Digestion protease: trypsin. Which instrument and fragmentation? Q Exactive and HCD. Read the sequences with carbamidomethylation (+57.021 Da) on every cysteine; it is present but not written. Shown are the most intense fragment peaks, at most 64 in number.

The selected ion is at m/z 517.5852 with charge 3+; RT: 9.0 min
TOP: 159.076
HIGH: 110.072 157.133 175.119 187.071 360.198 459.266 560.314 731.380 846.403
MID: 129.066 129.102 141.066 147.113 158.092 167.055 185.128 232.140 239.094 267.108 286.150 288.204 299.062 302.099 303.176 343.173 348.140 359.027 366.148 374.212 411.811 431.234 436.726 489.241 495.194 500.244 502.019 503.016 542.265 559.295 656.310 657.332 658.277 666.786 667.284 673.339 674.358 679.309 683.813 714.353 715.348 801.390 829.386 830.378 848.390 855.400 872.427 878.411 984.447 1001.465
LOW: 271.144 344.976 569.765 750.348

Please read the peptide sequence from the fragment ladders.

With m/z 517.5852 and charge 3+, the precursor has a neutral mass of 1549.734 Da.

Series: y; read from: C-terminus; start: water plus a proton (19.018):
y1 175.119: +156.101 = R
y2 303.176: +128.057 = Q
y3 431.234: +128.058 = Q
y4 559.295: +128.061 = Q
y5 673.339: +114.044 = N
y6 801.390: +128.051 = Q
y7 872.427: +71.037 = A
y8 1001.465: +129.038 = E
Interval from the last y ion to the full peptide (MH+): 549.28 = a stretch that the mass alone does not identify

Take a proton (1.007) as the start and read the b series from the N-terminus:
b2 185.128: +184.121 = a gap, perhaps A + L/I
b? 679.309: +494.181 = a stretch that the mass alone does not identify
b? 750.348: +71.039 = A
b? 878.411: +128.063 = Q

The complement of y 1001.465 lies 365.16 from b 185.128: a stretch that the mass alone does not identify

From these steps alone: <gap 184.121><gap 365.16>EAQNQQQR.

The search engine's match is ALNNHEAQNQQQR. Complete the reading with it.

184.121 = AL (calculated 184.121)
365.16 = NNH (calculated 365.145)
Its calculated mass is 1549.735 Da, and the precursor gives 1549.734.

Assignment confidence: 0.99
Peak labels: 110.07 -> imm H, 157.13 -> a2, 158.09 -> y1-NH3, 175.12 -> y1, 185.13 -> b2, 286.15 -> y2-NH3, 303.18 -> y2, 366.15 -> int. NNH, 431.23 -> y3, 436.73 -> y7 2+, 495.19 -> int. NNHE, 542.27 -> y4-NH3, 559.30 -> y4, 569.77 -> y9 2+, 656.31 -> y5-NH3, 673.34 -> y5, 679.31 -> b6, 683.81 -> y11 2+, 750.35 -> b7, 801.39 -> y6, 855.40 -> y7-NH3, 872.43 -> y7, 878.41 -> b8, 984.45 -> y8-NH3, 1001.47 -> y8